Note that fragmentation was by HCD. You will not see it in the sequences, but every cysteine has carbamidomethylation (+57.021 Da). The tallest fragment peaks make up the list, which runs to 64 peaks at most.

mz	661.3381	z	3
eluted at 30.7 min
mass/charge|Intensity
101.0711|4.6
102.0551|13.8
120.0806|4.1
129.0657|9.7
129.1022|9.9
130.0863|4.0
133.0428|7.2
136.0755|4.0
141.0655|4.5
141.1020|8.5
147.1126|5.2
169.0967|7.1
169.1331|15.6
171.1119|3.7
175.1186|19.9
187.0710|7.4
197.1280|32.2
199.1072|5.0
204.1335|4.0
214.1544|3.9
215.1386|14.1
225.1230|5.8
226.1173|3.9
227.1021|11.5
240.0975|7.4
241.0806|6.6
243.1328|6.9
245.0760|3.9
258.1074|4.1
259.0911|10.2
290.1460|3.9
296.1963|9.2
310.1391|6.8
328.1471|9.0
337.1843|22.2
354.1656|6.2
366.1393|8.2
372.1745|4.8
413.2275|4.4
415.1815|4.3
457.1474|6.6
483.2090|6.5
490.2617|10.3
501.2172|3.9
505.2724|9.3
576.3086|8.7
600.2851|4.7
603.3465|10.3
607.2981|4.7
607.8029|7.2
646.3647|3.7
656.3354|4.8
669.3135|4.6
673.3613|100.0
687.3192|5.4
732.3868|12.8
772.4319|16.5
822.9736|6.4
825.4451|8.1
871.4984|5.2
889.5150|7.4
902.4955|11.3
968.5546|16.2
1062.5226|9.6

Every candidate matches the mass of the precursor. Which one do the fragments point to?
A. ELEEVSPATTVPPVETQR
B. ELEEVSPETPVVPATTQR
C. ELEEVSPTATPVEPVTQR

It's B: ELEEVSPETPVVPATTQR. b and y ions that find a matching peak: 6 for A, 13 for B and 6 for C.

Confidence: very high, 99%
Peak assignments: 175.1186 [y1+ +R] | 505.2724 [y4+ +TTQ] | 576.3086 [y5+ +A] | 673.3613 [y6+ +P] | 337.1843 [y6++] | 772.4319 [y7+ +V] | 871.4984 [y8+ +V] | 968.5546 [y9+ +P] | 243.1328 [b2+ +EL] | 372.1745 [b3+ +E] | 501.2172 [b4+ +E] | 600.2851 [b5+ +V] | 687.3192 [b6+ +S] | 656.3354 [y6-NH3+] | 732.3868 [y14-H2O++] | 225.1230 [b2-H2O+] | 354.1656 [b3-H2O+] | 483.2090 [b4-H2O+] | 669.3135 [b6-H2O+] | 102.0551 [a1+] | 215.1386 [a2+] | 141.1020 [int PA-CO] | 169.0967 [int PA] | 169.1331 [int PV-CO] | 171.1119 [int TP-CO] | 197.1280 [int PV] | 199.1072 [int TP] | 227.1021 [int PE] | 241.0806 [int EE-H2O] | 259.0911 [int EE] | 296.1963 [int PVV] | 310.1391 [int PET-H2O] | 328.1471 [int PET] | 415.1815 [int SPET] | 101.0711 [Imm-Q]